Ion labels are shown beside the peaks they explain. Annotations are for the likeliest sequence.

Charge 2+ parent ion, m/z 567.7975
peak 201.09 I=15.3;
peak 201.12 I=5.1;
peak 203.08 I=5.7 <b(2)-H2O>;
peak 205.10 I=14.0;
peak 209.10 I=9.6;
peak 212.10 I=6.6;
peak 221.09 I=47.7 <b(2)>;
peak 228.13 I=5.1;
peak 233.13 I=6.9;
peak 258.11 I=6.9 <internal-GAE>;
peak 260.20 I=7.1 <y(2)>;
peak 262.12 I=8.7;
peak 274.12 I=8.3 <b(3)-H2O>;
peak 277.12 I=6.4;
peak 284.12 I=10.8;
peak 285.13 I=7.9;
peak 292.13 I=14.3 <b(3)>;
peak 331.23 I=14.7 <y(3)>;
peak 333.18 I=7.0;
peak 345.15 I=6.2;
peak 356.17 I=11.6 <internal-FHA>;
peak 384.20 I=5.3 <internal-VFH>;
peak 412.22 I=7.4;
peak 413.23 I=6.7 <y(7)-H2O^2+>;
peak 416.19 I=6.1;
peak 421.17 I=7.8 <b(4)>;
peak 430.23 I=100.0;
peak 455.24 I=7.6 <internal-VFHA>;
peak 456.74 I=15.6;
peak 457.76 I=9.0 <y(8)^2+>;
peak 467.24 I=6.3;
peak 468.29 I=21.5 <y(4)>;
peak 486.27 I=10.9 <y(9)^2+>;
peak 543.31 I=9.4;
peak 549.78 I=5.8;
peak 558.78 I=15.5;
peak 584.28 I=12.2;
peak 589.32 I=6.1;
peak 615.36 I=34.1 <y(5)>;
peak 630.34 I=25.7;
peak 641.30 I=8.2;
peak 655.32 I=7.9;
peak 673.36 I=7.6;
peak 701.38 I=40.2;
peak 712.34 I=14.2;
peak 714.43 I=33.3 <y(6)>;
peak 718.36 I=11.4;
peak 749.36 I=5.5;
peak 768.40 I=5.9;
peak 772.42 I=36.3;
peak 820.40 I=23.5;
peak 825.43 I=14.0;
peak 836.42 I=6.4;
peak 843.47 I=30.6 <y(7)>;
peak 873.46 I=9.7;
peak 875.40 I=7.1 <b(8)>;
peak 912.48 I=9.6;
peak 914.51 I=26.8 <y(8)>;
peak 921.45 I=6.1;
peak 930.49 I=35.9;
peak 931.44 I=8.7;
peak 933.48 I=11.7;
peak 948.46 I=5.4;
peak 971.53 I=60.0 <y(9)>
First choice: YGAEVFHALK
P(correct): 0.99
PTMs: none | Chemical formula: C54H79N13O14 | Theoretical neutral mass: 1133.5869 Da | Precursor error: -5.7 ppm | Bond coverage: 8 of 9 | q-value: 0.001

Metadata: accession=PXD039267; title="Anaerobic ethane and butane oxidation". Protease for the digest: trypsin. MS/MS on Q Exactive, fragmentation by HCD.